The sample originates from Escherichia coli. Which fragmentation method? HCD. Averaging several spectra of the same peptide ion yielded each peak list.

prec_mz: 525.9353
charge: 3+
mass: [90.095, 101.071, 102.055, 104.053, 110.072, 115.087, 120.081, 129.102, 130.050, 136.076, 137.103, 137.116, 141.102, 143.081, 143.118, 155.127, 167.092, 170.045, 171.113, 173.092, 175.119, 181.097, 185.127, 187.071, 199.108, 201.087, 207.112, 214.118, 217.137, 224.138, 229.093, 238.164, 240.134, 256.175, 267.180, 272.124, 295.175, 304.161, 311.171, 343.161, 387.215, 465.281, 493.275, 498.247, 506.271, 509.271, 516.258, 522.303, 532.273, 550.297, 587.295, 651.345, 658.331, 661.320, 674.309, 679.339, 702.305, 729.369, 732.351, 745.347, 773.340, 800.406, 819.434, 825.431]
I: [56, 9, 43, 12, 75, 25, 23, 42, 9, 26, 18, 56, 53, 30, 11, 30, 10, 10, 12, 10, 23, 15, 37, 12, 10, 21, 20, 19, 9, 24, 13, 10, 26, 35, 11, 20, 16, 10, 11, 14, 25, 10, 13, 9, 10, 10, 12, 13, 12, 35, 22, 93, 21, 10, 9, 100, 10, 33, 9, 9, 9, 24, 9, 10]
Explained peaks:
155.127 → y1 +K[Label:13C(6)15N(2)]
256.175 → y2 +T
387.215 → y3 +M
516.258 → y4 +E
587.295 → y5 +A
658.331 → y6 +A
729.369 → y7 +A
800.406 → y8 +A
224.138 → b2 +GR[Label:13C(6)15N(4)]
295.175 → b3 +A
493.275 → b5 +PT
550.297 → b6 +G
679.339 → b7 +E
137.116 → y1-18
238.164 → y2-18
498.247 → y4-18
207.112 → b2-17
267.180 → a3
465.281 → a5
522.303 → a6
651.345 → a7
214.118 → int(AAA)
240.134 → int(PAA)
272.124 → int(AAE)
311.171 → int(PAAA)
343.161 → int(AAAE)
102.055 → imm(E)
104.053 → imm(M)
Best match: GR[Label:13C(6)15N(4)]APTGEPAAAAEMTK[Label:13C(6)15N(2)]
Match probability: 99%
Modified residues: a heavy SILAC label on R2 and a heavy SILAC label on K16 | Matched intensity: 53% | Bonds covered: 13 of 15 | Order not shown by the fragments: G1-R2, P4-T5